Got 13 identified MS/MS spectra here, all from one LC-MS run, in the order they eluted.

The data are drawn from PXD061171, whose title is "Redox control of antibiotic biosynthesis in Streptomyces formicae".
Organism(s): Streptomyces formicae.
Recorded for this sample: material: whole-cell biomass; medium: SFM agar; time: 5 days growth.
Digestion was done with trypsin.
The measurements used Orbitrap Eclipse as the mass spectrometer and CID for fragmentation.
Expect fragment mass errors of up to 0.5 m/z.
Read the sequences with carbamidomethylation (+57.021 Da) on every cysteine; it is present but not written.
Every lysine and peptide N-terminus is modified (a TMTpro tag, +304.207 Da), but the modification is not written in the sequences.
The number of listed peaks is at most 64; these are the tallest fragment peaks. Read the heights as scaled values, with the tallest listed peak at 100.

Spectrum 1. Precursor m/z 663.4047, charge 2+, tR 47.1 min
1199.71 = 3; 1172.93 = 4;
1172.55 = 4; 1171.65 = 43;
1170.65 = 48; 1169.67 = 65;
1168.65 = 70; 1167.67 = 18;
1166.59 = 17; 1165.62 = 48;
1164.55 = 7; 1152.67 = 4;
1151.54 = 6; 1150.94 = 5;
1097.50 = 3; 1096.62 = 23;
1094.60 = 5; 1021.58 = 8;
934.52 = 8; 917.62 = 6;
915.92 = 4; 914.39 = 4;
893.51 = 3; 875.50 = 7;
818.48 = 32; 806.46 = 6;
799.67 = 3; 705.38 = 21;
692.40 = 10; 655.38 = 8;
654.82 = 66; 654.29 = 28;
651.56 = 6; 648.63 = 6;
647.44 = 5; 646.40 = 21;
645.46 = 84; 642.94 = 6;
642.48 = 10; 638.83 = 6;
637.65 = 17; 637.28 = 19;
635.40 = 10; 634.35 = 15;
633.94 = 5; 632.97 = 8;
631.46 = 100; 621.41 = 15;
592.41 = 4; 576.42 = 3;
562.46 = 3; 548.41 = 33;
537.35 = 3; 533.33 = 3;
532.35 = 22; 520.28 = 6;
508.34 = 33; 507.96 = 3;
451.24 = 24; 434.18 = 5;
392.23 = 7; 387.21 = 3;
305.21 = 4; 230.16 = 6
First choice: SQNALGK (99%)
Mods: only the fixed ones
Mass error: -0.9 ppm
Precursor neutral mass: 1324.795 Da
Fragment annotation:
654.82 precursor-H2O++
508.34 y_2
818.48 b_5
451.24 y_1
705.38 b_4
621.41 y_3
634.35 b_3
692.40 y_4
934.52 y_6
875.50 b_6
392.23 b_1
917.62 y_6-NH3
806.46 y_5
520.28 b_2

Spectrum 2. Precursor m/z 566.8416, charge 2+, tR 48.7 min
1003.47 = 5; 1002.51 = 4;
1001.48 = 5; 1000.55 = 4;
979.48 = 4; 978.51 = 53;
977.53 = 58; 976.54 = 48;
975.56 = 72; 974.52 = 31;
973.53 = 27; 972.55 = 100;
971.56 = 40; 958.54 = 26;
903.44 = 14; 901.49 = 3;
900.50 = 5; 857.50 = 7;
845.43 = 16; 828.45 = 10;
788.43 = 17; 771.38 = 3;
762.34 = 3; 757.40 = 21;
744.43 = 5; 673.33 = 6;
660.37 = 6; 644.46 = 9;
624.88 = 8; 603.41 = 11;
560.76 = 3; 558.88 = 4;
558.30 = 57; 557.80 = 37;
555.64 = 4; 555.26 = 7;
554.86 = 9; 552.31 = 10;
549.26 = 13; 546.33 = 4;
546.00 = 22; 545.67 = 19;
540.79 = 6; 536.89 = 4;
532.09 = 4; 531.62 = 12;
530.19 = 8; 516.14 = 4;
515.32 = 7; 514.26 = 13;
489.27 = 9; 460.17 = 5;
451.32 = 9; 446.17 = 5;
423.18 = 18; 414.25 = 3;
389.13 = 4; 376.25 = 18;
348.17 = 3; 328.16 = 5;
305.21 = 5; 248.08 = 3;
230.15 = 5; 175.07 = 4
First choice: ALNGQGLR (99%)
Mods: only the fixed ones
Mass error: +0.1 ppm
Precursor neutral mass: 1131.669 Da
Fragment annotation:
557.80 precursor-H2O++
958.54 b_7
757.40 y_7
376.25 b_1
788.43 b_5
845.43 b_6
603.41 b_3
828.45 b_6-NH3
489.27 b_2
644.46 y_6
530.19 y_5
660.37 b_4
328.16 y_3-NH3
175.07 y_1
771.38 b_5-NH3
348.17 a_1

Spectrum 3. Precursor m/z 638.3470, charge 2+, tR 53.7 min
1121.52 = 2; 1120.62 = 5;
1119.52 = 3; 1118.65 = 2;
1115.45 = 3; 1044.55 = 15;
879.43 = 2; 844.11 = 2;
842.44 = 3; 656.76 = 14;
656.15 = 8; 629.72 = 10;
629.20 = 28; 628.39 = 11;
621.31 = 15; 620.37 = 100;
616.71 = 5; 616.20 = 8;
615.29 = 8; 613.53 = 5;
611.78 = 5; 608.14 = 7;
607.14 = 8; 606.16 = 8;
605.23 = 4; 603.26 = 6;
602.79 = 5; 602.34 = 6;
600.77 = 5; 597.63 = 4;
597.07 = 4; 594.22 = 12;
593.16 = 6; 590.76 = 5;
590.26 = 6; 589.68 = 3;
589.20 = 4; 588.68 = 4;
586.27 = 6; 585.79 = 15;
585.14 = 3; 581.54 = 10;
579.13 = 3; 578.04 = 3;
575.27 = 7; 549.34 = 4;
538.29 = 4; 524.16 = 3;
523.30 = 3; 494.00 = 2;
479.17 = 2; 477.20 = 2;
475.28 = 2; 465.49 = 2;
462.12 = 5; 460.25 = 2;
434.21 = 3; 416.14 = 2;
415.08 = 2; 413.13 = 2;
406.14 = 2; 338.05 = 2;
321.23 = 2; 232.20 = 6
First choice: EGPVELDGR (90%)
Mods: only the fixed ones
Mass error: +0.3 ppm
Precursor neutral mass: 1274.679 Da
Fragment annotation:
629.20 precursor-H2O++
1044.55 b_7
232.20 y_2
589.20 y_5
434.21 b_1
842.44 y_8

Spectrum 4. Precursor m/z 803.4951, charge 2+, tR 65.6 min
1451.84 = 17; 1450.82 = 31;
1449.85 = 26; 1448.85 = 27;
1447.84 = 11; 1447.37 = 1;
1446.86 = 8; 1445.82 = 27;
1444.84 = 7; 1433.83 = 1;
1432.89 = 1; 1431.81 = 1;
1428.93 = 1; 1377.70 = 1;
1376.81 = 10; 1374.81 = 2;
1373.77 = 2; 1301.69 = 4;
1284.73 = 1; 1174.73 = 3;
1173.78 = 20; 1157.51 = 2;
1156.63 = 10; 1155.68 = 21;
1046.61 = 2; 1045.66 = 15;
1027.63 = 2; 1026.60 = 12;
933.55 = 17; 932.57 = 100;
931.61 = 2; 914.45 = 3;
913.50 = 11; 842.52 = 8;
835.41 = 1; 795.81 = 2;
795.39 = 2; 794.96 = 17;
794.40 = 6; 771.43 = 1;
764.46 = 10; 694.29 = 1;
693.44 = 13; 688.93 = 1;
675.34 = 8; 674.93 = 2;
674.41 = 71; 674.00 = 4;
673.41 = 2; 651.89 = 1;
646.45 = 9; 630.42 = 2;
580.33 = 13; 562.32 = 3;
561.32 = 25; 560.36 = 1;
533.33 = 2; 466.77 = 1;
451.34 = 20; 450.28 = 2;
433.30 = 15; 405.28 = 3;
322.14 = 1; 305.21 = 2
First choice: QQLPAALEK (99%)
Mods: only the fixed ones
Mass error: +0.6 ppm
Precursor neutral mass: 1604.976 Da
Fragment annotation:
932.57 y_6
674.41 b_3
561.32 b_2
1155.68 b_8
1173.78 y_8
451.34 y_1
933.55 y_6 isotope
433.30 b_1
1045.66 y_7
580.33 y_2
693.44 y_3
1026.60 b_7
913.50 b_6
764.46 y_4
1156.63 b_8 isotope
646.45 a_3
842.52 b_5
794.40 precursor-H2O++
914.45 b_6 isotope
405.28 a_1
1174.73 y_8 isotope
1046.61 y_7 isotope
533.33 a_2
771.43 b_4
694.29 y_3 isotope

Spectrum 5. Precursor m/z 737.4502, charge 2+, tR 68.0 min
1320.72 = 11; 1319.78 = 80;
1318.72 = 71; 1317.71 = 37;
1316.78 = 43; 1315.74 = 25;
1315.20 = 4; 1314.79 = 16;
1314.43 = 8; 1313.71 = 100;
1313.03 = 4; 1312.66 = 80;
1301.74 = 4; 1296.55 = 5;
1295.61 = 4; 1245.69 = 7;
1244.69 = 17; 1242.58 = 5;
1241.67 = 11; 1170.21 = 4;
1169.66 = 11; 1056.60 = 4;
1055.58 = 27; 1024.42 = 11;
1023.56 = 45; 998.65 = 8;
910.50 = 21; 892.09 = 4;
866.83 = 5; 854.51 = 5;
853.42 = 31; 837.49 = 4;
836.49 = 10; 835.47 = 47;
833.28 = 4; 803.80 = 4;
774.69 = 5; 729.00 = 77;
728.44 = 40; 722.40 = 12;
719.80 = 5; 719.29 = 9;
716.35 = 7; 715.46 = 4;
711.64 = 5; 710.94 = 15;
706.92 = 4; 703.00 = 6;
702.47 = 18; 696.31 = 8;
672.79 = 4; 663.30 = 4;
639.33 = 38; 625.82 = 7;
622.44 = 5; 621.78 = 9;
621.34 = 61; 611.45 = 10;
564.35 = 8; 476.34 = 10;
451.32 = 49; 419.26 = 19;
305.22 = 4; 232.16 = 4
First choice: NGYTLGLK (99%)
Mods: only the fixed ones
Mass error: +0.7 ppm
Precursor neutral mass: 1472.886 Da
Fragment annotation:
621.34 y_3 or b_3-H2O
451.32 y_1
835.47 y_5
1023.56 b_7
728.44 precursor-H2O++
639.33 b_3
853.42 b_5
1055.58 y_7
910.50 b_6
419.26 b_1
722.40 b_4-H2O
1024.42 b_7 isotope
476.34 b_2
836.49 y_5 isotope
611.45 a_3
998.65 y_6
564.35 y_2
854.51 b_5 isotope
1056.60 y_7 isotope

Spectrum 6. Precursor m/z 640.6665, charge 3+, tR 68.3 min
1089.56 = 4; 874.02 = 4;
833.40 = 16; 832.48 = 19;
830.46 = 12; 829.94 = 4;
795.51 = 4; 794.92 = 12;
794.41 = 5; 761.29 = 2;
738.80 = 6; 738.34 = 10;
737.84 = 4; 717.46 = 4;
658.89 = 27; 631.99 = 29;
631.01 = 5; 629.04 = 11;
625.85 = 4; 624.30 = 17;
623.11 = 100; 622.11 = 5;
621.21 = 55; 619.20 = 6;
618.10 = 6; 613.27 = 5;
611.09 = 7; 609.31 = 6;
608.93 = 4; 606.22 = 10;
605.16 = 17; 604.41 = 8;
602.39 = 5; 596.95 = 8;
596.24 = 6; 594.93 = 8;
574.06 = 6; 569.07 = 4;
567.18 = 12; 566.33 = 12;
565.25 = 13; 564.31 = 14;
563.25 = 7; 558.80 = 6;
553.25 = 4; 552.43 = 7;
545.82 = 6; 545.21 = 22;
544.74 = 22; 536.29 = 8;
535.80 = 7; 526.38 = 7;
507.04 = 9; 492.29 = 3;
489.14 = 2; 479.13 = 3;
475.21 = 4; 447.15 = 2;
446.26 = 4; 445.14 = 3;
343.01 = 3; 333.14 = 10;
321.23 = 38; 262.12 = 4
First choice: AVELDPTDEEALASR (90%)
Mods: only the fixed ones
Mass error: -1.6 ppm
Precursor neutral mass: 1918.978 Da
Fragment annotation:
658.89 y_12++
545.21 y_10++
832.48 b_5
564.31 b_8-H2O++
629.04 b_9-H2O++
333.14 y_3
738.34 b_11++
507.04 b_7-H2O++
604.41 b_3
602.39 y_11++
794.41 b_12++
717.46 b_4
446.26 y_4
475.21 b_2
829.94 b_13++
262.12 y_2

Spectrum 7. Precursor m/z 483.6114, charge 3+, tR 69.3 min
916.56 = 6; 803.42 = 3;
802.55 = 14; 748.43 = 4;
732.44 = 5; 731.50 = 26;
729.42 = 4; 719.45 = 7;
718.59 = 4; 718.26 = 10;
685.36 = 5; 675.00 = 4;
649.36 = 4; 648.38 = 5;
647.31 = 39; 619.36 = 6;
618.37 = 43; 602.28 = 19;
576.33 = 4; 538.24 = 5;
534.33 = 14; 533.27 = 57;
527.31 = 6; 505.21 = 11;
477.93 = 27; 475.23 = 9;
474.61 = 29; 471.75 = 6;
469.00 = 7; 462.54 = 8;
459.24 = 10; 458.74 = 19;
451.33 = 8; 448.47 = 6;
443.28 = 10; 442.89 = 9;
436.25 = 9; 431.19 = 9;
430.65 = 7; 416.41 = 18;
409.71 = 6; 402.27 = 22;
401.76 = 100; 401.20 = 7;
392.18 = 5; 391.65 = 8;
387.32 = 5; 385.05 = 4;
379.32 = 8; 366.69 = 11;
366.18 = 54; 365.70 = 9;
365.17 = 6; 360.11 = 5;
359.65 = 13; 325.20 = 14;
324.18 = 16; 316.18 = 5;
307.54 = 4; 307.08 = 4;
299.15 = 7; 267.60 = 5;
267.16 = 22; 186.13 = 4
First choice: EAILANPGFGR (99%)
Mods: only the fixed ones
Mass error: +1.1 ppm
Precursor neutral mass: 1447.812 Da
Fragment annotation:
401.76 b_5++
533.27 y_5
366.18 b_4++
618.37 b_3
647.31 y_6
477.93 precursor-H2O+++
731.50 b_4
267.16 y_5++
458.74 b_6++
416.41 y_8++
324.18 y_6++
534.33 y_5 isotope
802.55 b_5
359.65 y_7++
505.21 b_2
718.26 y_7
436.25 y_4
379.32 y_3
916.56 b_6
619.36 b_3 isotope
732.44 b_4 isotope
648.38 y_6 isotope
803.42 b_5 isotope

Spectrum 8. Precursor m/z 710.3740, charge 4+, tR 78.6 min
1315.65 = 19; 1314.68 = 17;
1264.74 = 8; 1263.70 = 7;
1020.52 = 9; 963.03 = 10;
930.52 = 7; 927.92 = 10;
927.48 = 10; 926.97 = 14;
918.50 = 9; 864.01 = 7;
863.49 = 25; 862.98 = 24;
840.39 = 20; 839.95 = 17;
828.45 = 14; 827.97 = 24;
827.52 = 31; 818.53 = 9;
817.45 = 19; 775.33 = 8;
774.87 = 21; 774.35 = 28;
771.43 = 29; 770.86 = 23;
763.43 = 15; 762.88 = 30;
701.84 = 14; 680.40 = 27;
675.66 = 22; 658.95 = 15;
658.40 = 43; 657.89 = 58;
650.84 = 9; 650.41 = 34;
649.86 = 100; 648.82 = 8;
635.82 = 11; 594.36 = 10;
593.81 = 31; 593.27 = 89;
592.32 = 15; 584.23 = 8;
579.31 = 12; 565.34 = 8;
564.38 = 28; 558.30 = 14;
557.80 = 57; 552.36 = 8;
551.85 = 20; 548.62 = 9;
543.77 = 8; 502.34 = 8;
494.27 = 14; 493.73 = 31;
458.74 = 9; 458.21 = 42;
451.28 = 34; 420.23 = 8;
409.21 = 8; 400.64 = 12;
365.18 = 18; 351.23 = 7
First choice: DGDHADAQALLLPDTALHTAAYVR (99%)
Mods: only the fixed ones
Mass error: +1.3 ppm
Precursor neutral mass: 2837.467 Da
Fragment annotation:
649.86 b_10++
593.27 b_9++
657.89 y_12++
557.80 b_8++
458.21 b_6++
493.73 b_7++
827.52 y_15++
762.88 b_12++
564.38 a_3
680.40 y_6
862.98 y_16++
770.86 y_14++
817.45 y_7
365.18 b_4++
1314.68 y_12
592.32 b_3
926.97 y_17++
579.31 y_5
963.03 y_18++
818.53 y_7 isotope
1020.52 y_19++
409.21 y_7++
420.23 b_1
584.23 b_9-H2O++
930.52 y_8

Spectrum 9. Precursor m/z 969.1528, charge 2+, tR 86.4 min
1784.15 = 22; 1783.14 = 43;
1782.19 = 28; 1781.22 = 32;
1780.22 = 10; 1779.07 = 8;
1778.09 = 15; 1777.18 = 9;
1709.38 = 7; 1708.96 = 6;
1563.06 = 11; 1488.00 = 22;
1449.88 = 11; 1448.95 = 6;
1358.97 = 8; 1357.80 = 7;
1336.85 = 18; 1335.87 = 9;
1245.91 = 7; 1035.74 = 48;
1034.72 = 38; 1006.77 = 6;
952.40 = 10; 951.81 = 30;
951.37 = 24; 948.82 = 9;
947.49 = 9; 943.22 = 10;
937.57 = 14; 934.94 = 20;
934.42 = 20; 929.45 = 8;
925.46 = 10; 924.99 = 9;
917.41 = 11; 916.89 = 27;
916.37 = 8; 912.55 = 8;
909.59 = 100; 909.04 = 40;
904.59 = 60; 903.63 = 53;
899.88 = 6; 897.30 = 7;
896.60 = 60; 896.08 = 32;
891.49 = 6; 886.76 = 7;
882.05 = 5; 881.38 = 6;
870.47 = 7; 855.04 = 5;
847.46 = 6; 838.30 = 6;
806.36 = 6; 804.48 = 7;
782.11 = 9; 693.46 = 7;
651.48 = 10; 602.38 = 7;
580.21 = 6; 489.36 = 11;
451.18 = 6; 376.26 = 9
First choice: ALLKPLLEK (90%)
Mods: only the fixed ones
Mass error: +0.2 ppm
Precursor neutral mass: 1936.291 Da
Fragment annotation:
903.63 y_5
1034.72 b_4
489.36 b_2
1335.87 y_6
376.26 b_1
602.38 b_3
693.46 y_3
1357.80 b_7
886.76 y_5-NH3
1448.95 y_7
451.18 y_1
1006.77 a_4
580.21 y_2
806.36 y_4

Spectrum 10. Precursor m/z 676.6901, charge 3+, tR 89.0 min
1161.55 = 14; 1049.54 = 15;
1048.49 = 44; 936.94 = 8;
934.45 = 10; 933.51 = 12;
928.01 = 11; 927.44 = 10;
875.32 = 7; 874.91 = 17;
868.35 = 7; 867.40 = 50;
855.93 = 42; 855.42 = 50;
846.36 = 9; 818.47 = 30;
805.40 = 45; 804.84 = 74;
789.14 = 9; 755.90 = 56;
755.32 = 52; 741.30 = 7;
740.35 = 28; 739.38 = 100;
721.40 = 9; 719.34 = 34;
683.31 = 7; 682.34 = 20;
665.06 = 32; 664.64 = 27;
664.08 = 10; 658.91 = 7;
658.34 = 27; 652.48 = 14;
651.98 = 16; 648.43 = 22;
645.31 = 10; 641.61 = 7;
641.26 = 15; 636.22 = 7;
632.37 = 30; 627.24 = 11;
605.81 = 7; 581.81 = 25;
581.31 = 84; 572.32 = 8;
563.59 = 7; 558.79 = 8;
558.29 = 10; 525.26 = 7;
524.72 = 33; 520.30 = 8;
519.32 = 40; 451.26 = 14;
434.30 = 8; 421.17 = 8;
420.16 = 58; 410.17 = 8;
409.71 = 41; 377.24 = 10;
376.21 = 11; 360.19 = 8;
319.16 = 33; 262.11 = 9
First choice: LTEAVDDLQGYVTGSR (99%)
Mods: only the fixed ones
Mass error: -0.6 ppm
Precursor neutral mass: 2027.048 Da
Fragment annotation:
739.38 y_7
581.31 b_8++
804.84 b_12++
420.16 y_4
755.32 y_14++ or b_11++
855.42 b_13++
867.40 y_8
1048.49 b_7
519.32 b_2 or y_5
719.34 b_4
319.16 y_3
665.06 b_10-H2O++
818.47 b_5
740.35 y_7 isotope
648.43 b_3
682.34 y_6
874.91 b_14-H2O++
1049.54 b_7 isotope
1161.55 b_8
933.51 b_6
927.44 b_15++
645.31 b_9++
721.40 y_7-H2O
262.11 y_2
421.17 y_4 isotope
572.32 b_8-H2O++
434.30 y_8++
360.19 b_4++
868.35 y_8 isotope
636.22 b_9-H2O++
605.81 y_11++
683.31 y_6 isotope

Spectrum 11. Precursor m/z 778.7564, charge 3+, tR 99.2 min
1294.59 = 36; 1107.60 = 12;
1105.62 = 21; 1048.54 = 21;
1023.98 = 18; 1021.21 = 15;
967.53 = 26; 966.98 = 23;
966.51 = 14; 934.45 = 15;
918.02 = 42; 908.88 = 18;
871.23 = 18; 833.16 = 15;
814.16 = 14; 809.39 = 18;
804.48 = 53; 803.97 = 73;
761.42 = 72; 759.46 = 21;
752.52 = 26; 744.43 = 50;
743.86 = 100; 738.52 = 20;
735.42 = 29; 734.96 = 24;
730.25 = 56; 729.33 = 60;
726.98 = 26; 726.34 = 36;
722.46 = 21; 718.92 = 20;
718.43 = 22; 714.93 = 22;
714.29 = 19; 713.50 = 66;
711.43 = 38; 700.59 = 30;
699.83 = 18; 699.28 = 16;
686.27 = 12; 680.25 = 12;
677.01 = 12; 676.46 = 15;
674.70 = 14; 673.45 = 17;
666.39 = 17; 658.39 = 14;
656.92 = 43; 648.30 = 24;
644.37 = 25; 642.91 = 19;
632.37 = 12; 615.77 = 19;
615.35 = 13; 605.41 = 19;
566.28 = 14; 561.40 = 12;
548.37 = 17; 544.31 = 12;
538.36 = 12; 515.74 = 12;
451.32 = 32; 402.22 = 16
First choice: NQTLGTEGPGWLQFVLNR (90%)
Mods: only the fixed ones
Mass error: +0.9 ppm
Precursor neutral mass: 2333.247 Da
Fragment annotation:
761.42 b_4
648.30 y_5 or b_3
966.98 b_15++
1105.62 b_8
1048.54 b_7
615.77 y_10++
402.22 y_3
538.36 y_8++

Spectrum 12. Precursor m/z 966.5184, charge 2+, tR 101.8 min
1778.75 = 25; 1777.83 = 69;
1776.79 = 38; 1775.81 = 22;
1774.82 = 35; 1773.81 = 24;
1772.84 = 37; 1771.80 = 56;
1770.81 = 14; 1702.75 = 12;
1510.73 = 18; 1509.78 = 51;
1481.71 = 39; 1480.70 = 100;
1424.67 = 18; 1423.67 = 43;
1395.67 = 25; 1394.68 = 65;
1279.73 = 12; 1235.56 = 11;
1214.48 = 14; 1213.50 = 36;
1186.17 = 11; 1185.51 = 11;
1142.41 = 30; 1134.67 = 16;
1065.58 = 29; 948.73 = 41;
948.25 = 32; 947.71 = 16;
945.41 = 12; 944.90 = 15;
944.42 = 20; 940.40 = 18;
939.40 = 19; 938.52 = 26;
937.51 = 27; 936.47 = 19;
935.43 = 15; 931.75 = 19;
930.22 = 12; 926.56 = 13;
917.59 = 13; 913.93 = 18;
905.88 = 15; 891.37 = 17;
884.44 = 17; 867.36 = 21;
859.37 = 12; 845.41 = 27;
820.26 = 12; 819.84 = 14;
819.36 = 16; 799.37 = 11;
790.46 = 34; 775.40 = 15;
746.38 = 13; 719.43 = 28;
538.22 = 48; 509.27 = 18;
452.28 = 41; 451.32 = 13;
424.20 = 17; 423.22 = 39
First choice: FGPLAFQTLDDFTR (90%)
Mods: only the fixed ones
Mass error: +5.6 ppm
Precursor neutral mass: 1931.022 Da
Fragment annotation:
1480.70 y_13
1394.68 b_10
1509.78 b_11
538.22 y_4
1423.67 y_12
452.28 b_1
423.22 y_3
1481.71 y_13 isotope
1213.50 y_10
790.46 b_5
1142.41 y_9
1065.58 b_7
719.43 b_4
937.51 b_6
1395.67 b_10 isotope
867.36 y_7
1424.67 y_12 isotope
509.27 b_2
1510.73 b_11 isotope
1214.48 y_10 isotope
1279.73 b_9

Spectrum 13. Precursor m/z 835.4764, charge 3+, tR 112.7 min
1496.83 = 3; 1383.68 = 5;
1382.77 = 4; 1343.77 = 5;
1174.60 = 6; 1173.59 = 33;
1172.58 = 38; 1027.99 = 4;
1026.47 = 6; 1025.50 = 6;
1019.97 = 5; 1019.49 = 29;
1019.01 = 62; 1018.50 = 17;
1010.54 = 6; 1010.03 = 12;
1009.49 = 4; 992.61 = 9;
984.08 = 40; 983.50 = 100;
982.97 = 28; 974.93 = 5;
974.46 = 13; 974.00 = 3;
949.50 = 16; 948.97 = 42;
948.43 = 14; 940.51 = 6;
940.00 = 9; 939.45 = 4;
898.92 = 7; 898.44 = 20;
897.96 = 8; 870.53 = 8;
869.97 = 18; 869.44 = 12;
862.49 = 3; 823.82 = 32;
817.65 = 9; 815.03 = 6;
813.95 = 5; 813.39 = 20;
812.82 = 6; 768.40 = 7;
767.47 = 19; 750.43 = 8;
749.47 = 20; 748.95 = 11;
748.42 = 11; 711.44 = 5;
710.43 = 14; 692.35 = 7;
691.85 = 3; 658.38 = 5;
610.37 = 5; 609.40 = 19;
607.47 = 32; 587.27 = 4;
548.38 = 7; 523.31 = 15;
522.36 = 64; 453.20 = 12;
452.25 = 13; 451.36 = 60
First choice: DYLTDLFPILELGTSAK (99%)
Mods: only the fixed ones
Mass error: +0.1 ppm
Precursor neutral mass: 2503.407 Da
Fragment annotation:
522.36 y_2
451.36 y_1
948.97 b_14++
1172.58 b_7
1173.59 b_7 isotope
982.97 b_15-H2O++
898.44 b_13++
813.39 b_11++
749.47 y_5-H2O
767.47 y_5
609.40 y_3
869.97 b_12++
1018.50 b_16-H2O++
523.31 y_2 isotope
710.43 y_4
452.25 y_1 isotope
748.42 b_10++
940.00 b_14-H2O++ or b_14-NH3++
768.40 y_5 isotope
1025.50 b_6
610.37 y_3 isotope
711.44 y_4 isotope
1383.68 b_9 isotope
1382.77 b_9
1009.49 y_7
691.85 b_9++
862.49 y_6-H2O